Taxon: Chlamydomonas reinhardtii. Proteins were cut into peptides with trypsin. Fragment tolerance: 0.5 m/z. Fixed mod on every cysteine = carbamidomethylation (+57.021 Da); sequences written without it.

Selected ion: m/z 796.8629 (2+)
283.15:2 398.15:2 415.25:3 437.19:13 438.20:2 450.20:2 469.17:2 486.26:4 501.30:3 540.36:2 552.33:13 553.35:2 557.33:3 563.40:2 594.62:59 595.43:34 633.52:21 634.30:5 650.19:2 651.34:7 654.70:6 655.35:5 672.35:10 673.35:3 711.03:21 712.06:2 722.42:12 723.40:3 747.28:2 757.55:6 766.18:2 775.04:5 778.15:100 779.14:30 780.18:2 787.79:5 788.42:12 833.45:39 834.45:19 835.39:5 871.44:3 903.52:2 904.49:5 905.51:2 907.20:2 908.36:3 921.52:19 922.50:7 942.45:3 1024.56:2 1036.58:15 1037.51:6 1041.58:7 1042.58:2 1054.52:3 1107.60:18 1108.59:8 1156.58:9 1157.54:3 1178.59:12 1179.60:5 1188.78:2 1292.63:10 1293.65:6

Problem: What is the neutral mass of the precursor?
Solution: It comes to 1591.711 Da, via (m/z − 1.00728) × 2.

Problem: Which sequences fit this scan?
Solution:
1) GDKNAADQAAVDMMR | confident, 99%

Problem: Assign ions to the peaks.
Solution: 437.19 (y3); 552.33 (y4); 651.34 (y5); 722.42 (y6); 921.52 (y8); 1036.58 (y9); 1107.60 (y10); 1178.59 (y11); 1292.63 (y12); 711.03 (y13 2+); 415.25 (b4); 486.26 (b5); 557.33 (b6); 672.35 (b7); 871.44 (b9); 942.45 (b10); 1041.58 (b11); 1156.58 (b12); 903.52 (y8-H2O); 904.49 (y8-NH3); 540.36 (b6-NH3); 655.35 (b7-NH3); 1024.56 (b11-NH3); 438.20 (y3 isotope); 553.35 (y4 isotope); 673.35 (b7 isotope); 723.40 (y6 isotope); 905.51 (y8-NH3 isotope); 922.50 (y8 isotope); 1037.51 (y9 isotope); 1042.58 (b11 isotope); 1108.59 (y10 isotope); 1157.54 (b12 isotope); 1179.60 (y11 isotope); 1293.65 (y12 isotope)

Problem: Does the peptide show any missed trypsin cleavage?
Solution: 1, located after K3.